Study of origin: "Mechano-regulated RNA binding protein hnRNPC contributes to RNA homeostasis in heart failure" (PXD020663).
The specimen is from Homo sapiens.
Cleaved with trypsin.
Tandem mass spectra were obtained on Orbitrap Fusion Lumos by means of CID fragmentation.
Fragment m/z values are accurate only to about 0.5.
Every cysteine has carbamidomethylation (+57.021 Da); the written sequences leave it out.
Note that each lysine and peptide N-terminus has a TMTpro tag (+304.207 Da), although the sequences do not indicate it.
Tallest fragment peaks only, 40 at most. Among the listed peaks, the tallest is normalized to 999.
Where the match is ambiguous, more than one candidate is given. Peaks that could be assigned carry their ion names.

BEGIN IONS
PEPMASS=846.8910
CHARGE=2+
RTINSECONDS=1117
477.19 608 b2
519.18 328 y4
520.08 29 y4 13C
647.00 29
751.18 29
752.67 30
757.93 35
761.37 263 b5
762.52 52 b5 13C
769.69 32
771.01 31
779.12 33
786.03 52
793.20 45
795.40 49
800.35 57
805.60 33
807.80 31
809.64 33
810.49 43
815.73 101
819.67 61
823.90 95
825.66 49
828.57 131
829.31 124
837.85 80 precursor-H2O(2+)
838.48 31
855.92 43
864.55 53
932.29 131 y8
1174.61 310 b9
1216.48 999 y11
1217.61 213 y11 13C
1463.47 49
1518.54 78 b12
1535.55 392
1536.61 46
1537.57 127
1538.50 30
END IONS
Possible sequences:
1. GDP(ox)GNP(ox)GQDSQER | leaning